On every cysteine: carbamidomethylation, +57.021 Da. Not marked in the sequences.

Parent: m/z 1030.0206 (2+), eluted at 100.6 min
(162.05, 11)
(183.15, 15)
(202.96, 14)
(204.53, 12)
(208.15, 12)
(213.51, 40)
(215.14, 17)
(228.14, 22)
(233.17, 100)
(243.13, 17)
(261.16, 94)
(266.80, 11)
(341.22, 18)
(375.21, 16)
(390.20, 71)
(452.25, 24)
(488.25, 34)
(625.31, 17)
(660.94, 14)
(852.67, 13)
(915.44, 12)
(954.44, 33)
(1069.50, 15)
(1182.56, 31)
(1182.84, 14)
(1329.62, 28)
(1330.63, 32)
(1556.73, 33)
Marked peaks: y5 488.25, y6 +H 625.31, y9 +SQN 954.44, y11 +DL 1182.56, y12 +F 1329.62, y14 +GK[Acetyl] 1556.73, b2 +FL 261.16, b3 +E 390.20, a2 233.17, internal-GK[Acetyl] 228.14, internal-LE 243.13, internal-IGK[Acetyl] 341.22, y12 isotope 1330.63
Match: FLEIGK[Acetyl]FDLSQNHPLGMA
Confidence: good
Modified residues: acetylation on K6 | Precursor error: +1.1 ppm | Explained intensity: 69% | Backbone bonds with an ion: 8 of 17 | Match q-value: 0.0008 | Observed mass: 2058.027 Da

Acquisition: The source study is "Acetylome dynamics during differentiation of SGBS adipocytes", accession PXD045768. The sample under study is from Homo sapiens. The study follows how protein lysine acetylation changes as human SGBS preadipocytes differentiate into mature adipocytes. Cells were sampled at the start of differentiation (day 0), at an intermediate stage (day 6) and at the end (day 12), in triplicate. Acetylated peptides were enriched and measured by label-free proteomics alongside the complementary proteome. Sample details: strain: SGBS; material: differentiating adipocytes (cells); treatment: adipogenic differentiation; extract: acetyl-lysine immunoaffinity enriched peptides. The proteins underwent trypsin digestion. Data acquired on Q Exactive HF.